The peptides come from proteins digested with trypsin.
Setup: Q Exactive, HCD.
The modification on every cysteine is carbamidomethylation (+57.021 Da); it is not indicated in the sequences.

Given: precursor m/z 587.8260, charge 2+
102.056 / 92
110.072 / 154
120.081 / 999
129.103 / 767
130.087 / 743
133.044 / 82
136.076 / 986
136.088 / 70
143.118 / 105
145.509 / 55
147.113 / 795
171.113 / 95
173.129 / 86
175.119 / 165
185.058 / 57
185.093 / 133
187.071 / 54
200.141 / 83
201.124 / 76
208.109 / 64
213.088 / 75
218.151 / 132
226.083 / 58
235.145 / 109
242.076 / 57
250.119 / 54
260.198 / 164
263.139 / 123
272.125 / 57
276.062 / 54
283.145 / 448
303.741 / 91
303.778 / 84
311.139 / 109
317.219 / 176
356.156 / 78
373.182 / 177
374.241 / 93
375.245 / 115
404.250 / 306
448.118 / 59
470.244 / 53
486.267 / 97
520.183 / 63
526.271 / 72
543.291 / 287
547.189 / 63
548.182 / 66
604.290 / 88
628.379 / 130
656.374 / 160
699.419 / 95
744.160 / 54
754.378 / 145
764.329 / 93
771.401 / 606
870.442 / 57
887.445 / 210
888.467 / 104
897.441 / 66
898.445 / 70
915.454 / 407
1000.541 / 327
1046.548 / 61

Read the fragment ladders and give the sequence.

The neutral mass calculated from the precursor m/z 587.8260 and charge 2+ is 1173.637 Da.

Beginning at water plus a proton (19.018), read the y ions from the C-terminus:
y1 147.113: +128.095 = K
y2 260.198: +113.085 = L/I
y3 317.219: +57.021 = G
y4 404.250: +87.031 = S
How far from the last y ion to MH+? 770.39 = an unassigned stretch

b series, read from the N-terminus, beginning at a proton (1.007):
b ion 373.182: +372.175 = maybe W + W
b ion 486.267: +113.085 = L/I
b ion 543.291: +57.024 = G
b ion 656.374: +113.083 = L/I
b ion 771.401: +115.027 = D
b ion 915.454: +144.053 = a gap consistent with G + S
The gap from the last b ion to the whole peptide (MH+, less water) is 241.18, which corresponds to a gap consistent with K + L/I

Reading, N- to C-terminus: [gap 372.175]LGLDSGLK (unresolved stretches are given as masses). I and L are not distinguished.

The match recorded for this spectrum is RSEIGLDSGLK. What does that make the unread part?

372.175 Da is RSE, whose residues add up to 372.176.
Total: 1173.635 Da calculated, 1173.637 Da from the precursor.

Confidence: 99%
Assignments: 102.056 = imm. E; 129.103 = y1-H2O+; 130.087 = y1-NH3+; 143.118 = IG-CO internal; 147.113 = y1+; 171.113 = IG internal; 260.198 = y2+; 317.219 = y3+; 356.156 = b3-NH3+; 373.182 = b3+; 404.250 = y4+; 486.267 = b4+; 543.291 = b5+; 628.379 = a6+; 656.374 = b6+; 754.378 = b7-NH3+; 771.401 = b7+; 897.441 = b9-H2O+; 898.445 = b9-H2O+ M+1; 915.454 = b9+; 1000.541 = y10-H2O+